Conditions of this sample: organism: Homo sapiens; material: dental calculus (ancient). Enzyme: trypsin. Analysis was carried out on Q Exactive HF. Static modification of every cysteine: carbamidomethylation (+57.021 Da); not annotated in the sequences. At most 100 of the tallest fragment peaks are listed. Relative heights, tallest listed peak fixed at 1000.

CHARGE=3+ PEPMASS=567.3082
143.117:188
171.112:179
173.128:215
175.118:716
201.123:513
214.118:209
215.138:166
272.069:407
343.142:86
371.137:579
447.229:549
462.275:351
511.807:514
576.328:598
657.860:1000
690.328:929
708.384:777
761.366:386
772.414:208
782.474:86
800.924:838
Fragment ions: 175.118 y1; 462.275 y8^2+; 511.807 y9^2+; 576.328 y10^2+; 657.860 y11^2+; 708.384 y12^2+; 772.414 y14^2+; 800.924 y15^2+; 214.118 b3
Proposed peptide: VGGATYQ[+0.9840]VPVEVRPAR
Certainty: 99%
Molecular formula: C75H122N22O23
Calculated mass: 1698.9053 Da
Precursor error: -1.5 ppm
Cleavages seen: 9 of 15
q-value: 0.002